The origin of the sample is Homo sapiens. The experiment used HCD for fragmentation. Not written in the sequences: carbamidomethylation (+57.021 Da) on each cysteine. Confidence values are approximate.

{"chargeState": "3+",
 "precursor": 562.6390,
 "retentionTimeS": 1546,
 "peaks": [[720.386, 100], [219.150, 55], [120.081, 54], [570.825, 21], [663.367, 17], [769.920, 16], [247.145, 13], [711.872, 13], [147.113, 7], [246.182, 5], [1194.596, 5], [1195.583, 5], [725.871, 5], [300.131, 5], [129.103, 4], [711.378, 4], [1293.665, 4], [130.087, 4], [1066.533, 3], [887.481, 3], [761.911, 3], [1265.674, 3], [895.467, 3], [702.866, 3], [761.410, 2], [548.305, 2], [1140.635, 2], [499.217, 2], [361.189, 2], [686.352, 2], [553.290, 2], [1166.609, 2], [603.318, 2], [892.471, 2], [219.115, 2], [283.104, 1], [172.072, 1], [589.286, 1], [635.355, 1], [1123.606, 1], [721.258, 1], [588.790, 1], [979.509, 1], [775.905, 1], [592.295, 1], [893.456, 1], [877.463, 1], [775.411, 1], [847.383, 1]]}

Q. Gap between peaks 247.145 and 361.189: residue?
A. Observed 114.044, residue mass 114.043, matched to asparagine (N).

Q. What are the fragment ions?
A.
mz,ion
147.113,y1
246.182,y2
548.305,y5
887.481,y8
1140.635,y10
570.825,y10²⁺
663.367,y12²⁺
720.386,y13²⁺
769.920,y14²⁺
247.145,b2
361.189,b3
129.103,y1-H2O
130.087,y1-NH3
1123.606,y10-NH3
711.378,y13-H2O²⁺
761.410,y14-NH3²⁺
219.150,a2
172.072,int. NG
300.131,int. NGQ
120.081,imm(F)
761.911,y14-NH3²⁺+i

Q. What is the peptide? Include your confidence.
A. FVNGQPRPLESSQVK
Probability correct: 99%
Competing matches: n/a